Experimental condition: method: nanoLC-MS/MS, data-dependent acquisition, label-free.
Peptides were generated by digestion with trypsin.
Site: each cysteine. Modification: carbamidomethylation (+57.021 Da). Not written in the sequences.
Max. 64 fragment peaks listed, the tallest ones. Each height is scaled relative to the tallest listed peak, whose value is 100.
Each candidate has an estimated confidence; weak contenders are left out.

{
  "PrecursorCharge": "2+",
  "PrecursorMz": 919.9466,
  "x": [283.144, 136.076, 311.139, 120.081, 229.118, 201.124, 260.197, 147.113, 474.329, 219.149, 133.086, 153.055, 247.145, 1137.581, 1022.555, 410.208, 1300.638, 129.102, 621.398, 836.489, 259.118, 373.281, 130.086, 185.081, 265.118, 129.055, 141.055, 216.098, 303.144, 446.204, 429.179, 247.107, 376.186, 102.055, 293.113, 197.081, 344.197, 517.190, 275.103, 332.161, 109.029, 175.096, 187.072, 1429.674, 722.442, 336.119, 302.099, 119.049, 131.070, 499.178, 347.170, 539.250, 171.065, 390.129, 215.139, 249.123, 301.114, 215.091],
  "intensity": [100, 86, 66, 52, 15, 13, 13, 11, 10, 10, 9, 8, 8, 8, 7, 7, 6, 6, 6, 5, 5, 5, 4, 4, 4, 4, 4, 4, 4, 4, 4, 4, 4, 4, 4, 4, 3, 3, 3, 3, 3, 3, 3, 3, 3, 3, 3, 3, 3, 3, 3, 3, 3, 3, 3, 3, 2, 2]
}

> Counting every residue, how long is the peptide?
Peptide length = 15 residues.

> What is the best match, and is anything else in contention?
  YFVEYDGENTFTILK: 99%

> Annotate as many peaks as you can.
y1 = 147.113, y2 = 260.197, y3 = 373.281, y4 = 474.329, y5 = 621.398, y6 = 722.442, y7 = 836.489, y9 = 1022.555, y10 = 1137.581, y11 = 1300.638, y12 = 1429.674, b2 = 311.139, b3 = 410.208, b4 = 539.250, y1-H2O = 129.102, y1-NH3 = 130.086, a2 = 283.144, int GE = 187.072, int VE-CO = 201.124, int TI = 215.139, int NT = 216.098, int FV-CO = 219.149, int VE = 229.118, int FV = 247.145, int TF = 249.123, int EY-CO = 265.118, int EY-H2O = 275.103, int EY = 293.113, int GEN = 301.114, int DGE = 302.099, int YDG = 336.119, int FVE = 376.186, immonium E = 102.055, immonium F = 120.081, immonium Y = 136.076

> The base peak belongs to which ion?
m/z 283.144 represents a2, namely the first 2 residues (YF), charge 1+, minus CO.